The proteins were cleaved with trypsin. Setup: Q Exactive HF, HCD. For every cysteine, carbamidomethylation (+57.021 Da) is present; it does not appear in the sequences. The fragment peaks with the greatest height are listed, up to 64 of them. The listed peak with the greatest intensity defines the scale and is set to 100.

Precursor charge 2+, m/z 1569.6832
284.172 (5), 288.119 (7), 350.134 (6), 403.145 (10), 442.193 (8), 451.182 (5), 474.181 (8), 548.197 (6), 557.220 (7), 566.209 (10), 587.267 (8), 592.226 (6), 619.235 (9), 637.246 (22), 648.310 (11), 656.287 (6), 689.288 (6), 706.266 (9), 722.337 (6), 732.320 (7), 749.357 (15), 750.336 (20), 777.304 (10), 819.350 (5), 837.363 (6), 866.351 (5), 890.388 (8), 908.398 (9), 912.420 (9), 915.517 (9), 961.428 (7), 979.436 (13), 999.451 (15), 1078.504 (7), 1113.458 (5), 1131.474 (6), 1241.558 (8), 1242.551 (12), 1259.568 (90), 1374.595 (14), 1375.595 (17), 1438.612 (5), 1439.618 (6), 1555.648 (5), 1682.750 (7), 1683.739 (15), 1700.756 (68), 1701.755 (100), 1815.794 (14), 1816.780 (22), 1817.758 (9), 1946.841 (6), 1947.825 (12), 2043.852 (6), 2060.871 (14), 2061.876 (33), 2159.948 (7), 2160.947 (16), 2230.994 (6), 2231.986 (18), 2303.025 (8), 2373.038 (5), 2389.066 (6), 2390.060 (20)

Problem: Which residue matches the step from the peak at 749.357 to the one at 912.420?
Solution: The observed gap, 163.063, agrees with the residue mass of tyrosine (Y), 163.063.

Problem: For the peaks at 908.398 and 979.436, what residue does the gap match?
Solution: Difference 71.038, in line with alanine (A) (residue mass 71.037).

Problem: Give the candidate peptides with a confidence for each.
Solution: YADTDAISAAVNMDPTQDPYSYTSNYHK - almost certain

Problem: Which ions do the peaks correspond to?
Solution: 284.172 -> y2, 288.119 -> ADT internal, 350.134 -> b3, 403.145 -> ADTD internal, 442.193 -> DPTQ internal, 451.182 -> b4, 548.197 -> b5-H2O, 566.209 -> b5, 619.235 -> b6-H2O, 637.246 -> b6, 648.310 -> y5, 722.337 -> a7, 732.320 -> b7-H2O, 749.357 -> y6, 750.336 -> b7, 819.350 -> b8-H2O, 837.363 -> b8, 890.388 -> b9-H2O, 908.398 -> b9, 912.420 -> y7, 961.428 -> b10-H2O, 979.436 -> b10, 999.451 -> y8, 1078.504 -> b11, 1241.558 -> y10-H2O, 1242.551 -> y10-NH3, 1259.568 -> y10, 1374.595 -> y11, 1375.595 -> y11 13C, 1438.612 -> b14, 1439.618 -> b14 13C, 1682.750 -> y14-H2O, 1683.739 -> y14-NH3, 1700.756 -> y14, 1701.755 -> y14 13C, 1815.794 -> y15, 2043.852 -> y17-NH3, 2060.871 -> y17, 2061.876 -> y17 13C, 2159.948 -> y18, 2160.947 -> y18 13C

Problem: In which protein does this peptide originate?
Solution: Outer membrane protein (PBR_0332, D8DXY3), residues 373 to 400.